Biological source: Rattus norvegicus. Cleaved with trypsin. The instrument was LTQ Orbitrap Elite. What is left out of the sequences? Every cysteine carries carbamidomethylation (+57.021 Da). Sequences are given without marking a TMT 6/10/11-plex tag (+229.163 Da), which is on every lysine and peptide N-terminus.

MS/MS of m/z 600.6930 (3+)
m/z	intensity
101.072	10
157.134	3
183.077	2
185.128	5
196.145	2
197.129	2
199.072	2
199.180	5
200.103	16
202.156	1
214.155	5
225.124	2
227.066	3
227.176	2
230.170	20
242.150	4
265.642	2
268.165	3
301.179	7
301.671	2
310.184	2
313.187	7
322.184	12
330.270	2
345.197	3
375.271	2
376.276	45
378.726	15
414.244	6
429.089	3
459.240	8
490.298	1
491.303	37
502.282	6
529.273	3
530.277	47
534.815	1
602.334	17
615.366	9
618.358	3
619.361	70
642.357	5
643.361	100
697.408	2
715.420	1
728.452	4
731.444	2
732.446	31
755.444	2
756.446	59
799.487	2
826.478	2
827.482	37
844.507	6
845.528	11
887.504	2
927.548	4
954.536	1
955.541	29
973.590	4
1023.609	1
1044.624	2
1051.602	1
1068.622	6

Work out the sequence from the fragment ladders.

The neutral mass calculated from the precursor m/z 600.6930 and charge 3+ is 1799.057 Da.

y ladder (C-terminus first), start = water + proton (19.018):
y1 376.276: +357.258 = K(+229.16)
y2 491.303: +115.027 = D
y3 619.361: +128.058 = Q
y4 732.446: +113.085 = L/I
y5 845.528: +113.082 = L/I
y6 973.590: +128.062 = Q
y7 1044.624: +71.034 = A
Gap between the last y ion and the whole peptide (MH+): 755.44 = an unresolved gap

b ions, from the N-terminus, starting at a proton (1.007):
b1 345.197: +344.190 = D with the terminal +229.16
b2 459.240: +114.043 = N
b3 530.277: +71.037 = A
b4 643.361: +113.084 = L/I
b5 756.446: +113.085 = L/I
b6 827.482: +71.036 = A
b7 955.541: +128.059 = Q
b8 1068.622: +113.081 = L/I

Matched peptide: DNALLAQLIQDK. Calculated mass: 1799.056 Da. The mass differences alone cannot distinguish L from I.

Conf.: 99%
Fragment annotation:
  101.072 Q immonium
  157.134 internal AL-CO
  185.128 internal AL
  199.180 internal LL-CO
  200.103 internal AQ
  214.155 internal QL-CO
  227.176 internal LL
  230.170 tag ion
  242.150 internal QL
  301.179 y3-H2O²⁺
  301.671 y3-NH3²⁺
  310.184 y3²⁺
  313.187 internal LAQ
  345.197 b1
  376.276 y1
  459.240 b2
  491.303 y2
  502.282 a3
  530.277 b3
  602.334 y3-NH3
  615.366 a4
  619.361 y3
  643.361 b4
  715.420 y4-NH3
  728.452 a5
  732.446 y4
  756.446 b5
  799.487 a6
  827.482 b6
  845.528 y5
  927.548 a7
  955.541 b7
  973.590 y6
  1044.624 y7
  1051.602 b8-NH3
  1068.622 b8